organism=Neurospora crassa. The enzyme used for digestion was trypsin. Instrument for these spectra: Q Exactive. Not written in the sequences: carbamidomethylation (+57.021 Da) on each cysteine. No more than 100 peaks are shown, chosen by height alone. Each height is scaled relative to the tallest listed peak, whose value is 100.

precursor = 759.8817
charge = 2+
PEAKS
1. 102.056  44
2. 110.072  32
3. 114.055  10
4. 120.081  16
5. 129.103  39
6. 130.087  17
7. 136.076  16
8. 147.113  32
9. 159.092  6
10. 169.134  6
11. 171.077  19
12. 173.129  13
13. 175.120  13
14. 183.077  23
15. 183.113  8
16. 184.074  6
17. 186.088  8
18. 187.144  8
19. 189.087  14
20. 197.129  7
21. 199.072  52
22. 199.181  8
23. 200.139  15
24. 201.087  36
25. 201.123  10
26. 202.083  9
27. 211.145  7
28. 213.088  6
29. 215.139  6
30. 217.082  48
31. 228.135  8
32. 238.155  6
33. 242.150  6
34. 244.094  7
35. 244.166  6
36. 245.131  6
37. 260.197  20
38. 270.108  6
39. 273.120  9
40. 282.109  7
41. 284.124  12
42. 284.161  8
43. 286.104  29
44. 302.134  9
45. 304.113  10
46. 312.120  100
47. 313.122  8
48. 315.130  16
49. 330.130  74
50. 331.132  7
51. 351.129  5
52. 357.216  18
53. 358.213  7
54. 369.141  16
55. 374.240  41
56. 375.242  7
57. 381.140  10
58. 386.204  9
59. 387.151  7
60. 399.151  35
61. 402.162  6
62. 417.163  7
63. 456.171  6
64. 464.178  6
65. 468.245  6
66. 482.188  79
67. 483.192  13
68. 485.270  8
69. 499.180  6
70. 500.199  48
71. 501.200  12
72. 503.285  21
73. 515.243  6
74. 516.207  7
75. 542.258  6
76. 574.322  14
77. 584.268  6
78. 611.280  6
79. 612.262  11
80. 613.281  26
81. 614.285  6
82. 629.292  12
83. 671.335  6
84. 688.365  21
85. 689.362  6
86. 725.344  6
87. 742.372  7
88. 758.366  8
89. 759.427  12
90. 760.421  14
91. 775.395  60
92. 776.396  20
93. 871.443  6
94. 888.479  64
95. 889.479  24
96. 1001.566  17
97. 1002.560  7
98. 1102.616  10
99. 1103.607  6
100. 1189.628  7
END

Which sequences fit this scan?
(+42.01)-ASESTILSNAENLK
ID confidence: 0.99
Could also be: none in contention

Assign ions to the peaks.
147.113 [y(1)] | 260.197 [y(2)] | 374.240 [y(3)] | 503.285 [y(4)] | 574.322 [y(5)] | 688.365 [y(6)] | 775.395 [y(7)] | 888.479 [y(8)] | 1001.566 [y(9)] | 1102.616 [y(10)] | 114.055 [b(1)] | 201.087 [b(2)] | 330.130 [b(3)] | 417.163 [b(4)] | 129.103 [y(1)-18] | 130.087 [y(1)-17] | 357.216 [y(3)-17] | 485.270 [y(4)-18] | 671.335 [y(6)-17] | 183.077 [b(2)-18] | 312.120 [b(3)-18] | 399.151 [b(4)-18] | 500.199 [b(5)-18] | 613.281 [b(6)-18] | 302.134 [a(3)] | 171.077 [int(ST-18)] | 173.129 [int(LS-28)] | 183.113 [int(LS-18)] | 184.074 [int(SN-18)] | 186.088 [int(NA)] | 187.144 [int(TI-28)] | 189.087 [int(ST)] | 197.129 [int(TI-18)] | 199.072 [int(SE-18)] | 200.139 [int(NL-28)] | 201.123 [int(LS)] | 202.083 [int(SN)] | 215.139 [int(TI)] | 217.082 [int(SE)] | 228.135 [int(NL)] | 244.094 [int(EN)] | 273.120 [int(SNA)] | 286.104 [int(SES-18)] | 304.113 [int(SES)] | 315.130 [int(NAE)] | 386.204 [int(LSNA)] | 402.162 [int(SNAE)] | 102.056 [imm(E)] | 313.122 [b(3)-18 iso1] | 331.132 [b(3) iso1] | 375.242 [y(3) iso1] | 501.200 [b(5)-18 iso1] | 614.285 [b(6)-18 iso1] | 689.362 [y(6) iso1] | 776.396 [y(7) iso1] | 889.479 [y(8) iso1]

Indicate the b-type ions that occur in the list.
b1, b2, b3 and b4.

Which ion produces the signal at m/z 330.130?
You are looking at b(3) at m/z 330.130, which corresponds to the first 3 residues (ASE), charge 1+.